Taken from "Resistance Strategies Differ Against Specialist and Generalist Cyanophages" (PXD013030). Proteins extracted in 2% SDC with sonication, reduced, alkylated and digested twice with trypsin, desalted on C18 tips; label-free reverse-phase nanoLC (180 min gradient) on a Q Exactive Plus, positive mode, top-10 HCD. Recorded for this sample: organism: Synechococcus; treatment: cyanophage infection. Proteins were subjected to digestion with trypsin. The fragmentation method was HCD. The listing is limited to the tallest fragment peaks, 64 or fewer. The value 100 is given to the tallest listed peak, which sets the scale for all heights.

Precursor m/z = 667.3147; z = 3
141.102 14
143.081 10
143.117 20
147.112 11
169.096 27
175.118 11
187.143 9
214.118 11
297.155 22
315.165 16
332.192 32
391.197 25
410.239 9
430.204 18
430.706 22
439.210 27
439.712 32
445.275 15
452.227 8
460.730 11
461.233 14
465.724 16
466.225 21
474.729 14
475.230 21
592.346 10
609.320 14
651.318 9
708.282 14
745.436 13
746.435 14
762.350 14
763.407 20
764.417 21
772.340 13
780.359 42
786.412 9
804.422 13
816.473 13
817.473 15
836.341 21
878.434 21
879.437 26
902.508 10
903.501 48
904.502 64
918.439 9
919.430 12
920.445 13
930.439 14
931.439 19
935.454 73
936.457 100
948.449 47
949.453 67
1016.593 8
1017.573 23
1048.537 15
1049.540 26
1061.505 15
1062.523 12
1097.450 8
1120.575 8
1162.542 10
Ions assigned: {"y1 +K": 147.112, "y3 +PM(ox)": 391.197, "y6 +SDD": 708.282, "y8 +GA": 836.341, "y10 +NF": 1097.450, "b7": 804.422, "y8-CH4SO": 772.340, "b7-H2O": 786.412}
First choice: KAFIDQTVNFGASDDPM(ox)K 90%
Formula: C87H134N22O30S | Precursor error: -6.7 ppm | Matched intensity: 8%